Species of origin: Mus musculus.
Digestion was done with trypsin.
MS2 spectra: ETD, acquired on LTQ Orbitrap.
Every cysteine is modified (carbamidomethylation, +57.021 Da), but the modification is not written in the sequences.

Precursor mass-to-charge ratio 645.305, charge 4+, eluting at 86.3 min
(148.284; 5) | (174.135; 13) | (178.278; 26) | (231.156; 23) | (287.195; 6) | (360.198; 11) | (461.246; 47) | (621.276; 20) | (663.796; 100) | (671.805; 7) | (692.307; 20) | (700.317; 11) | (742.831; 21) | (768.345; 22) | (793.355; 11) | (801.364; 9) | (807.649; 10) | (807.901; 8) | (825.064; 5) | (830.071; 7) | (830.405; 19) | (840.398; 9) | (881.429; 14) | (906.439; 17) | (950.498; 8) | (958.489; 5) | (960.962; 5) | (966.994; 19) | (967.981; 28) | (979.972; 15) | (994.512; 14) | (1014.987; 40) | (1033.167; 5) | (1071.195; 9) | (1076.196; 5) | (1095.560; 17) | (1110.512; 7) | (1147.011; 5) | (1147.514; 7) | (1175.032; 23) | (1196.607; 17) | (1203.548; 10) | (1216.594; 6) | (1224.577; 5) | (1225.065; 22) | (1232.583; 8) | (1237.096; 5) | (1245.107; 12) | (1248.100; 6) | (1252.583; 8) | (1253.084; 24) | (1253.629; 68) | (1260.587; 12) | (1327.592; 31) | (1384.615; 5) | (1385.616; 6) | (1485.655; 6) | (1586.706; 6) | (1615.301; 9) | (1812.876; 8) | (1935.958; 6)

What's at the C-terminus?
It is lysine (K).

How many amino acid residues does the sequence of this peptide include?
It contains 23 residues.

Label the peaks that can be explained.
287.20	z2 +RK
663.80	z12++
692.31	z13++ +G
742.83	z14++ +T
793.36	z15++ +T
906.44	z17++ +LL
979.97	z18++ +F
1110.51	z20++ +TC
1175.03	z21++ +E
1203.55	z22++ +G
174.14	c1 +R
231.16	c2 +G
360.20	c3 +E
461.25	c4 +T
621.28	c5 +C
768.35	c6 +F
881.43	c7 +L
994.51	c8 +L
1095.56	c9 +T
1196.61	c10 +T
1253.63	c11 +G
1147.01	c21++
1225.07	c22++ +R
1327.59	z12+H
1384.62	z13+H
1485.66	z14+H
1586.71	z15+H
1812.88	z17+H
1147.51	c21++ isotope
1385.62	z13+H isotope

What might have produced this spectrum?
- RGETCFLLTTGDYTCASDGGIRK [0.99]

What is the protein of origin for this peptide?
Voltage-gated potassium channel KCNC2 (Kcnc2, Q14B80), residues 575 to 597.

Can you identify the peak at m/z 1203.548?
The peak at m/z 1203.548 comes from z22++, that is, the last 22 residues (GETCFLLTTGDYTCASDGGIRK), charge 2+.